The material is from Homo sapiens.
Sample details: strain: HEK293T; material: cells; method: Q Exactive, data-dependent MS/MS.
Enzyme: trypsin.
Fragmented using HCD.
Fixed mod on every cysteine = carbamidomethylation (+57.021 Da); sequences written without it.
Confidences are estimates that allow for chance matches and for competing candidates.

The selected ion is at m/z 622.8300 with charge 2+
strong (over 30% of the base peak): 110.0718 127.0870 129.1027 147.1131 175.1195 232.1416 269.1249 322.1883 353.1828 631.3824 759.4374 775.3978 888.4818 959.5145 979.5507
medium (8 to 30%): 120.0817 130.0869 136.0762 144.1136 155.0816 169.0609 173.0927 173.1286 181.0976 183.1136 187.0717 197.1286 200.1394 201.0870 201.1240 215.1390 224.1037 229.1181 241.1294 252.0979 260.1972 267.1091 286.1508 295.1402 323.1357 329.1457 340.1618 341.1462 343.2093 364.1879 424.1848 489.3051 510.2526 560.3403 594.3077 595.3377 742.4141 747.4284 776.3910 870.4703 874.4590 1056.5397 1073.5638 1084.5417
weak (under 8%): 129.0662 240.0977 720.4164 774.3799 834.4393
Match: (carb)-KNAEQAATQLK (confidence 85%)
Modified residues: carbamylation on the N-terminus; Mass error: -5.3 ppm; Share of listed intensity explained: 40%; Source protein: Kinectin (KTN1, Q86UP2); Position in protein: 477-487; Species: Homo sapiens; Neutral mass: 1243.645 Da
Fragment assignments: 269.1249 -> b2-NH3+, 129.1027 -> y1-H2O+, 631.3824 -> y6+, 959.5145 -> y9+, 147.1131 -> y1+, 759.4374 -> y7+, 888.4818 -> y8+, 340.1618 -> b3-NH3+, 130.0869 -> y1-NH3+, 742.4141 -> y7-NH3+, 560.3403 -> y5+, 260.1972 -> y2+, 144.1136 -> a1+, 489.3051 -> y4+, 286.1508 -> b2+, 329.1457 -> internal AEQ, 870.4703 -> y8-H2O+, 1073.5638 -> y10+, 1056.5397 -> y10-NH3+